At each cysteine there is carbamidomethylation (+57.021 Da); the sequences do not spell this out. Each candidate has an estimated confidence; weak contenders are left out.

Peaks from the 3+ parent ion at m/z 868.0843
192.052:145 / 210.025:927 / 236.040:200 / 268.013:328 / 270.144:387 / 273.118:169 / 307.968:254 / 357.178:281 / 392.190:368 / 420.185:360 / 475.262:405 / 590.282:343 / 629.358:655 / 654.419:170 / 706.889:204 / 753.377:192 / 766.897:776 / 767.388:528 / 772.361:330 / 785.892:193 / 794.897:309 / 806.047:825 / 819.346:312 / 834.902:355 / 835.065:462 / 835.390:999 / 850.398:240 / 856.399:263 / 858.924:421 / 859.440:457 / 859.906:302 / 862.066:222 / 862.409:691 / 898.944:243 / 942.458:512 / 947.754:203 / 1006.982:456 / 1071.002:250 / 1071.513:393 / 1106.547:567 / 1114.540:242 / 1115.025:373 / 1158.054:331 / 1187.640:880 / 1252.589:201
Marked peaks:
475.262  y5+
834.902  y15++
898.944  y16++
942.458  y17++
1071.002  y19++
1114.540  y20++
1158.054  y21++
772.361  y21+++
806.047  y22+++
835.065  y23+++
590.282  b6+
753.377  b14++
1006.982  b18++
270.144  b3-H2O+
357.178  b4-H2O+
858.924  b16-H2O++
862.066  p-H2O+++
862.409  p-NH3+++
1071.513  y19++ isotope
Proposed peptide: VSTSSQESKTTNVRQTYDDGAATR
Conf.: 90%
PTMs: none | Molecular formula: C104H172N34O44 | Mass error: +1.7 ppm | Share of listed intensity explained: 41% | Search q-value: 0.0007 | Taxon: Homo sapiens | Precursor neutral mass: 2601.231 Da

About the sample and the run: Species listed for the study: Homo sapiens and Mus musculus. Protease used: trypsin. The spectra were recorded on Q Exactive.